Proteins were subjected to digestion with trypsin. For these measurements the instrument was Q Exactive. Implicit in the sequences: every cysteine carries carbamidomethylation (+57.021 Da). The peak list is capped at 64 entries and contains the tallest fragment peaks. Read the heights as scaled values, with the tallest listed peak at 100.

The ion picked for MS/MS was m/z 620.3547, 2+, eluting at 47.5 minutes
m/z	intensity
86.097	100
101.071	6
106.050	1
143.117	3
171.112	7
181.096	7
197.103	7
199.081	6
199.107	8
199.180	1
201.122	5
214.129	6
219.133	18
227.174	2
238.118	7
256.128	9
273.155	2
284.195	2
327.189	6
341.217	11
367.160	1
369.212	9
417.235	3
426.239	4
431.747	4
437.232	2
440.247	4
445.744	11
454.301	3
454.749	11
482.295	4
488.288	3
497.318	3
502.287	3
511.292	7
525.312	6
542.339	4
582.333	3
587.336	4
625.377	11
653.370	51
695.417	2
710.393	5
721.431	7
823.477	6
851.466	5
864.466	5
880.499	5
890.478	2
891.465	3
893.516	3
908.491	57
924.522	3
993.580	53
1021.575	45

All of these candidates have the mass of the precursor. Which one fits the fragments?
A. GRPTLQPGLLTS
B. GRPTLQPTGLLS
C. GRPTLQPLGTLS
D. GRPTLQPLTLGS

Candidate B: GRPTLQPTGLLS. b and y ions with a match: 6 for A, 13 for B, 9 for C and 6 for D.

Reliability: 99%
Matched peaks:
86.097	imm L/I
101.071	imm Q
106.050	y1
143.117	GL-CO internal
171.112	GL internal
181.096	PT-H2O internal
197.103	b2-NH3
199.107	PT internal
199.180	LL-CO internal
201.122	y2-H2O
214.129	b2
219.133	y2
227.174	LL internal
238.118	PTG-H2O internal
256.128	PTG internal
284.195	GLL internal
327.189	b6²⁺
369.212	PTGL internal
417.235	b8-H2O²⁺
426.239	b8²⁺
440.247	PTLQ internal
445.744	b9-H2O²⁺
454.749	b9²⁺
482.295	PTGLL internal
497.318	a5
502.287	b10-H2O²⁺
511.292	b10²⁺
525.312	b5
587.336	y6
625.377	a6
653.370	b6
823.477	a8
851.466	b8
880.499	a9
890.478	b9-H2O
891.465	b9-NH3
908.491	b9
993.580	a10
1021.575	b10